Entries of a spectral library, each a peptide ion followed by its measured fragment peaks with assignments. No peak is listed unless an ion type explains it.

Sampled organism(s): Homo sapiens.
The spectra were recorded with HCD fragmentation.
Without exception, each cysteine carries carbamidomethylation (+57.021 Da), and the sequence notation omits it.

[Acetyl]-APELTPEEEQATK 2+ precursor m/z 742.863
129.10|3 = y1-H2O,
130.09|1 = y1-NH3,
147.11|5 = y1,
199.11|19 = internal-TP,
211.11|8 = b2,
215.14|3 = internal-LT,
227.10|64 = internal-PE,
248.16|5 = y2,
312.19|4 = internal-LTP,
319.20|4 = y3,
328.15|4 = internal-TPE,
340.15|22 = b3,
340.19|34 = internal-PEL,
356.15|3 = internal-PEE,
425.24|3 = a4,
441.24|32 = internal-PELT,
447.26|4 = y4,
453.24|10 = b4,
466.22|6 = y8++,
485.19|3 = internal-PEEE,
516.75|1 = y9++,
554.29|6 = b5,
576.30|5 = y5,
613.25|5 = internal-PEEEQ,
677.33|14 = y12-H2O++,
684.28|7 = internal-PEEEQA,
686.34|23 = y12++,
705.34|6 = y6,
733.85|3 = precursor-H2O++,
834.39|4 = y7,
931.44|100 = y8,
1014.48|2 = y9-H2O,
1032.49|39 = y9,
1127.56|2 = y10-H2O,
1145.57|17 = y10,
1274.62|4 = y11
ID confidence: 99%

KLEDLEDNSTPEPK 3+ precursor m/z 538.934
129.10|30 = y1-H2O,
130.09|3 = y1-NH3,
147.11|7 = y1,
199.11|6 = internal-TP,
201.12|5 = internal-DL-CO,
202.08|3 = internal-NS,
226.15|11 = y2-H2O,
227.07|5 = internal-ED-H2O,
227.10|10 = internal-PE,
229.12|4 = internal-DL,
230.08|8 = internal-DN,
235.63|13 = y4++,
242.19|5 = b2,
243.13|4 = internal-LE,
244.17|97 = y2,
245.08|5 = internal-ED,
277.15|3 = y5-H2O++,
286.16|3 = y5++,
328.15|2 = internal-TPE,
353.22|5 = b3-H2O,
355.20|8 = y3-H2O,
358.16|11 = internal-LED,
371.23|15 = b3,
373.21|3 = y3,
377.69|3 = y7-H2O++,
468.25|7 = b4-H2O,
470.26|100 = y4,
486.26|30 = b4,
513.74|12 = b9-H2O++,
522.75|4 = b9++,
571.31|28 = y5,
599.34|43 = b5,
640.33|4 = y6-H2O,
658.34|28 = y6,
710.37|4 = b6-H2O,
728.38|27 = b6,
754.37|3 = y7-H2O,
755.36|6 = y7-NH3,
772.38|11 = y7,
843.41|33 = b7,
869.40|3 = y8-H2O,
870.38|12 = y8-NH3,
887.41|12 = y8,
939.44|3 = b8-H2O,
940.43|4 = b8-NH3,
957.45|13 = b8,
999.43|3 = y9-NH3,
1026.47|9 = b9-H2O,
1044.48|4 = b9,
1128.51|2 = b10-NH3
ID confidence: 99%